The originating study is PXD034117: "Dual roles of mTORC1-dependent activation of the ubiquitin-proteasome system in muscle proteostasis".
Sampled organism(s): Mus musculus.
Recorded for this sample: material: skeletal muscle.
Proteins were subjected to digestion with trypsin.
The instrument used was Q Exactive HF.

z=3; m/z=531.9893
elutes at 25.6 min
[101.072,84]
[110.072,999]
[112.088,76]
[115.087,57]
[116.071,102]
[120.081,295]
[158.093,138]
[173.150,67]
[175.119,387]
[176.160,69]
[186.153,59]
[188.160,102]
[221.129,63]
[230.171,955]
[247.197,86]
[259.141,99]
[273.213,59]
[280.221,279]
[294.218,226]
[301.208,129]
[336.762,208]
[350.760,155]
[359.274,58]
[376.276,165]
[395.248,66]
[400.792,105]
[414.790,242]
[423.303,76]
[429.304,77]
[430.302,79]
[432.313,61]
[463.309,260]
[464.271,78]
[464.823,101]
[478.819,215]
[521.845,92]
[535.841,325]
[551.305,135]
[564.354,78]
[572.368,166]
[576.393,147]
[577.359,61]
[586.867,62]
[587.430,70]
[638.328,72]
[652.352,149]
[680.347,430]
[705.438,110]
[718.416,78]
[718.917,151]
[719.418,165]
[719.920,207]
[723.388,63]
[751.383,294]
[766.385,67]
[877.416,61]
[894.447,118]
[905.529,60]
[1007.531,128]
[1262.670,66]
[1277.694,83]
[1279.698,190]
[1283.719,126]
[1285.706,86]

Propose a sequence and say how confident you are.
1. (tmt)-K(tmt)IQQNTFTR | 0.99

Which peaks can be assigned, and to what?
imm. Q 101.072, imm. R-NH3 112.088, imm. F 120.081, y1-NH3 158.093, y1 175.119, tag ion 230.171, y2-NH3 259.141, b1²⁺ 294.218, b2²⁺ 350.760, b3²⁺ 414.790, b4²⁺ 478.819, b5²⁺ 535.841, b6-H2O²⁺ 577.359, b1 587.430, y5 638.328, y6 766.385, y7-NH3 877.416, y7 894.447, y8 1007.531

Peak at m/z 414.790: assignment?
mz=414.790; ion=b3²⁺; description=the first 3 residues (KIQ), charge 2+

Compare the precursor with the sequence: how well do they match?
The expected m/z is 531.9874, making the error +3.5 ppm.